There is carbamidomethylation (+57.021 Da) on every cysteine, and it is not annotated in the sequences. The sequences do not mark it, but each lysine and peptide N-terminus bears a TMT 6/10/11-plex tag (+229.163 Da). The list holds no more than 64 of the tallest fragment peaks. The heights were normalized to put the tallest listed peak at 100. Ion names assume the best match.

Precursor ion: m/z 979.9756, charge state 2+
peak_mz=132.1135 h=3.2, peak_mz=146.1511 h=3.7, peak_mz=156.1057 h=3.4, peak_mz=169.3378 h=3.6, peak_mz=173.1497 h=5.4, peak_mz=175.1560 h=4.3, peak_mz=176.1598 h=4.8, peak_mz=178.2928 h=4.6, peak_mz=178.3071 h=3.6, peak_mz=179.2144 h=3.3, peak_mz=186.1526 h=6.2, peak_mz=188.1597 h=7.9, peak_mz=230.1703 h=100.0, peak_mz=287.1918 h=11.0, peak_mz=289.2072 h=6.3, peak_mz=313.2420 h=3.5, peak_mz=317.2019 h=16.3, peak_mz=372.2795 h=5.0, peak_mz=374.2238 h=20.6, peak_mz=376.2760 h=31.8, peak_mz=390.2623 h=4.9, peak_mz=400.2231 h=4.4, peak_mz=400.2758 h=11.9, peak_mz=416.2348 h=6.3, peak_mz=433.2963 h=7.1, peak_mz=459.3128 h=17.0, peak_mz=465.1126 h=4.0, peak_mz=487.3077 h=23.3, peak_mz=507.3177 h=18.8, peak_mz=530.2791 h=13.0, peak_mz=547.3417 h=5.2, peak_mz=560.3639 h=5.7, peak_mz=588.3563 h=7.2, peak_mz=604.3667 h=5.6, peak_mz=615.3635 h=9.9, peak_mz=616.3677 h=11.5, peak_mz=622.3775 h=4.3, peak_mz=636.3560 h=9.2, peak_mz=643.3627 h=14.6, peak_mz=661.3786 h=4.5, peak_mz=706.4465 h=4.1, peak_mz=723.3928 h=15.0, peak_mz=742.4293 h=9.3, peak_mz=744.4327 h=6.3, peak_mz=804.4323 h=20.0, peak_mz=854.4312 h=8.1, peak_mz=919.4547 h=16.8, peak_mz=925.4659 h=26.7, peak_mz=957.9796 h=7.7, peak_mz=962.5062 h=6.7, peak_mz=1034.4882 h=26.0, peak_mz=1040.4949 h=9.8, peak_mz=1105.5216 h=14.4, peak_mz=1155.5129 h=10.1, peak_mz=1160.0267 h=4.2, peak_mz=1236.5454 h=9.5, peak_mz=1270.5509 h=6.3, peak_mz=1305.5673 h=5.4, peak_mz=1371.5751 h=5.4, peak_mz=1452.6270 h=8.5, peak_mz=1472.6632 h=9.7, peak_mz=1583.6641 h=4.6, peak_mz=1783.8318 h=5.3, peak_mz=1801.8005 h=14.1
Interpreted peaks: 230.17: whole tag; 376.28: y1; 925.47: y6; 1034.49: b8; 487.31: b3; 374.22: b2; 804.43: b6; 507.32: y2; 459.31: a3; 919.45: b7; 317.20: b1; 723.39: y4; 1105.52: b9; 1155.51: y8; 1040.49: y7; 1472.66: y11; 1236.55: b10; 636.36: y3; 1452.63: b12; 854.43: y5; 588.36: b4; 289.21: a1; 1270.55: y9; 560.36: a4; 1305.57: b11-H2O; 1371.58: y10; 1583.66: b13
Match: SGLTTDDDAMSEMK (0.99)
Molecular formula: C74[13C]8H137N17[15N]2O31S2
Explained intensity: 66%
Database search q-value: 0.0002

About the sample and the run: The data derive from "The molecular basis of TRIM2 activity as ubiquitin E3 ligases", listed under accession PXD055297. The study's record names Homo sapiens and Mus musculus. Recorded for this sample: method: TMT isobaric labelling, high pH reversed-phase fractionation, nanoLC-MS/MS DDA; fraction: fraction 7. Enzymatic digestion was performed using trypsin. Precursor fragmentation: HCD.